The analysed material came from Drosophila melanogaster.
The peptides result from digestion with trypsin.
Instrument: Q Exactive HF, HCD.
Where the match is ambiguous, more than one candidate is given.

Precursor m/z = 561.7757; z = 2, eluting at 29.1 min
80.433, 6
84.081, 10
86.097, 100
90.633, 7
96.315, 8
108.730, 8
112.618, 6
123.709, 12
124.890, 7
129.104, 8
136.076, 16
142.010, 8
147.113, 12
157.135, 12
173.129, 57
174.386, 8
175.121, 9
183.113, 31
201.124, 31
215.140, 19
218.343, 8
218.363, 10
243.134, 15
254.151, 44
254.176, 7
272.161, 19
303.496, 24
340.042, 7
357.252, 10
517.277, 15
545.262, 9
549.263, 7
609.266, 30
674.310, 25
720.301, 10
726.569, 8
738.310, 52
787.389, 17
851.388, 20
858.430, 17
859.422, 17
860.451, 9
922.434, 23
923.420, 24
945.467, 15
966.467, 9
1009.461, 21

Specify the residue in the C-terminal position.
R (arginine).

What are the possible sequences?
  ISAIESEM[+15.9949]AR - 99%

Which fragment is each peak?
86.097 L/I immonium, 173.129 a2, 175.121 y1, 183.113 b2-H2O, 201.124 b2, 215.140 internal IE-CO, 243.134 internal IE, 254.151 b3-H2O, 272.161 b3, 609.266 y5, 674.310 y6-CH4SO, 720.301 y6-H2O, 738.310 y6, 851.388 y7, 858.430 y8-CH4SO, 922.434 y8, 945.467 y9-CH4SO, 1009.461 y9

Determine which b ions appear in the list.
b2 and b3.